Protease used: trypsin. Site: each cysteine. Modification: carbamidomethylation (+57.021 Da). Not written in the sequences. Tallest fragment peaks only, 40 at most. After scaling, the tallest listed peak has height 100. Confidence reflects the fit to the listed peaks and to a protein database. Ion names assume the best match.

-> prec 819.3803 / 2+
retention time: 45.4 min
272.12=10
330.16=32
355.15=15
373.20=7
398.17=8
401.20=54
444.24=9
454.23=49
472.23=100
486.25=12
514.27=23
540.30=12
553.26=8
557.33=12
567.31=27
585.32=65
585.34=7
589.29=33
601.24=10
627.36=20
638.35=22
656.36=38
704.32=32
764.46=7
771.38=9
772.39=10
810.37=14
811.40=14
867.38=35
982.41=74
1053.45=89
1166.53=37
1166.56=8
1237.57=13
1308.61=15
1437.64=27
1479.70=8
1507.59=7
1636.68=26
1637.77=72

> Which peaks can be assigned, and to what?
330.16	b3
373.20	a4
401.20	b4
454.23	b5-H2O
472.23	b5
557.33	a6
567.31	b6-H2O
585.32	b6
589.29	y5
638.35	b7-H2O
656.36	b7
704.32	y6
771.38	b8
810.37	prec-H2O²⁺
867.38	y7
982.41	y8
1053.45	y9
1166.53	y10
1237.57	y11
1308.61	y12
1437.64	y13

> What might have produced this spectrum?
{"TVEAALADYDGDEIR": "99%"}